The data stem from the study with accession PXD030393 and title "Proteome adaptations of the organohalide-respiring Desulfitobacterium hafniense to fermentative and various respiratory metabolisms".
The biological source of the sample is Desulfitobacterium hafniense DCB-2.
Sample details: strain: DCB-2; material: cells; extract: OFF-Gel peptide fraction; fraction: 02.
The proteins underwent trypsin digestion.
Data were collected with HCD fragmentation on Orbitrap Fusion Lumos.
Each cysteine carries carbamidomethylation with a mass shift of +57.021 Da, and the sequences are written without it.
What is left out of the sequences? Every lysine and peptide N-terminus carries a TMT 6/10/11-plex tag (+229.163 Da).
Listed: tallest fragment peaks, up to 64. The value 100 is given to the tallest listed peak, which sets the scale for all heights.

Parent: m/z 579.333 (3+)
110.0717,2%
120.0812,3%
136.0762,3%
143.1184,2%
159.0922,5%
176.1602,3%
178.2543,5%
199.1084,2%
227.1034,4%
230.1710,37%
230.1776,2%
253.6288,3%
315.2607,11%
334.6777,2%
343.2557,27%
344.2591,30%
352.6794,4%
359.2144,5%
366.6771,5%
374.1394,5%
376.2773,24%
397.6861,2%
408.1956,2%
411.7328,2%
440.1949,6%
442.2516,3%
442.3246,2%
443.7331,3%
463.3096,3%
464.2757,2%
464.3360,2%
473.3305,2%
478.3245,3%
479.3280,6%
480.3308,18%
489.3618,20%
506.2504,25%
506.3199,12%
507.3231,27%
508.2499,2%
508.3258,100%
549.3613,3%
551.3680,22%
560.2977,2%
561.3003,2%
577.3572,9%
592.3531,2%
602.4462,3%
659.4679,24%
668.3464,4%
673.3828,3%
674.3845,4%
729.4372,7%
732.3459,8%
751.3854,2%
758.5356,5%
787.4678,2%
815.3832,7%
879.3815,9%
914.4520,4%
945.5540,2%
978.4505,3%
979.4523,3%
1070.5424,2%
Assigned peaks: 230.1710 tag ion | 359.2144 b1 | 374.1394 int. M[+15.9949]PE | 376.2773 y1 | 442.2516 b2-CH4SO | 489.3618 y2 | 506.2504 b2 | 602.4462 y3 | 659.4679 y4 | 668.3464 b4-CH4SO | 732.3459 b4 | 758.5356 y5 | 815.3832 b5-CH4SO | 879.3815 b5 | 914.4520 b6-CH4SO | 978.4505 b6 | 1070.5424 b8-CH4SO
Leading candidate: EM[+15.9949]PEM[+15.9949]VVGIIK
Confidence: 0.99
Monoisotopic mass: 1734.9666 Da; Intensity explained: 34%; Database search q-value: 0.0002; Precursor neutral mass: 1734.977 Da